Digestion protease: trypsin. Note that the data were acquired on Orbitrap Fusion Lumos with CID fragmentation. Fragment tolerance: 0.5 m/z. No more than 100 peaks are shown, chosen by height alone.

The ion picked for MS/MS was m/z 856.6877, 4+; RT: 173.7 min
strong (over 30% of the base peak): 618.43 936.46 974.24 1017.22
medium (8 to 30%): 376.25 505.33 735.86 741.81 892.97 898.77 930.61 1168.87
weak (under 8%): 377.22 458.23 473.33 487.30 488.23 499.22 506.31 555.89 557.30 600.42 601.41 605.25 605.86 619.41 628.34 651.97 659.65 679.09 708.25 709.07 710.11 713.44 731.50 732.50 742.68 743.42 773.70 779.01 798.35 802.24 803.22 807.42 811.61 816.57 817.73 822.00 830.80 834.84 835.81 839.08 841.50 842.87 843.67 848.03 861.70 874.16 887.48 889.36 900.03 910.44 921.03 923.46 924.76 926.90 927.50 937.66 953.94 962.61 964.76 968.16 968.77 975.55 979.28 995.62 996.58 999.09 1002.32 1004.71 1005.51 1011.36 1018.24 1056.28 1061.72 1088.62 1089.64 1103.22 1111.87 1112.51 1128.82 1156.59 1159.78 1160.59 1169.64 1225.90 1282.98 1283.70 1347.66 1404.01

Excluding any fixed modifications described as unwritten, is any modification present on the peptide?
Affirmative: a TMT 6/10/11-plex tag on the N-terminus, carbamidomethylation on C13 and a TMT 6/10/11-plex tag on K24.

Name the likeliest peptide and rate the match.
- (tmt)-HMFTNHIVFQFDC(cam)TNTLNDQLLEK(tmt), probability 99%

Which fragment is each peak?
936.46: b21+++
974.24: b22+++
1017.22: b23+++
618.43: y3
898.77: b20+++
505.33: y2
930.61: b21-NH3+++ or b21-H2O+++
735.86: b16-H2O+++
741.81: b16+++
376.25: y1
1168.87: b17++
619.41: y3 isotope
731.50: y4
506.31: y2 isotope
1088.62: y7
555.89: b7++
487.30: y2-H2O
600.42: y3-H2O
1089.64: y7 isotope
732.50: y4 isotope
377.22: y1 isotope
953.94: b13++
499.22: b6++
601.41: y3-H2O isotope
488.23: y2-H2O isotope

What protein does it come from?
Coatomer subunit gamma-2 (COPG2, Q9UBF2), residues 650 to 673.

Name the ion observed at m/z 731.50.
m/z: 731.50 | Ion: y4 | Description: the last 4 residues (LLEK), charge 1+

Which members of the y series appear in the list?
y1, y2, y3, y4 and y7.